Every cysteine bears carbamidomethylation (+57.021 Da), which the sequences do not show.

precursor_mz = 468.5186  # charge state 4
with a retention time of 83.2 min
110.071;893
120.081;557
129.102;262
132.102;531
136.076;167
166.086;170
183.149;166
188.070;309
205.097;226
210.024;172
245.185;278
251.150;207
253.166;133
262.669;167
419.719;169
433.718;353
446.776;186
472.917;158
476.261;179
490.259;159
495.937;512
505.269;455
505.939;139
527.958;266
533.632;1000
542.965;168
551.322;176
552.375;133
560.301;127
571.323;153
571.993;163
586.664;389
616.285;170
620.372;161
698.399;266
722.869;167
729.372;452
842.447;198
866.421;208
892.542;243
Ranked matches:
1. IARQMELHPDKPPILL (99%)
Precursor mass error: -2.4 ppm | Share of listed intensity explained: 39% | Cleavages seen: 9 of 15 | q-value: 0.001 | Protein's organism: Homo sapiens | Residues whose order the peaks leave open: A2-E6, P9-K11
Identified fragments: 110.071 [Imm-H] | 132.102 [y1] | 505.269 [b13+++] | 729.372 [b6] | 586.664 [y15+++] | 245.185 [y2] | 892.542 [y8] | 842.447 [b7] | 446.776 [y8++] | 542.965 [b14+++] | 490.259 [b8++] | 472.917 [b12+++] | 552.375 [y5]

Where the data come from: The origin of the sample is Homo sapiens. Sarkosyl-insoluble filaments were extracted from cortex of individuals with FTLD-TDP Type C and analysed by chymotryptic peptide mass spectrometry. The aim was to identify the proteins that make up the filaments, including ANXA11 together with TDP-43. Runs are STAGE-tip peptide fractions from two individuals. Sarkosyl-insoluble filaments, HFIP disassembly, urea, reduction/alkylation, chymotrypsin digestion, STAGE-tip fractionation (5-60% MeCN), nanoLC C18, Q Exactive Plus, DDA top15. Recorded for this sample: material: prefrontal cortex, sarkosyl-insoluble filament extract; clinical group: FTLD-TDP type C; extract: sarkosyl-insoluble, chymotrypsin digest; fraction: 1. Proteolytic enzyme: chymotrypsin. Instrument: Q Exactive Plus; fragmentation: HCD.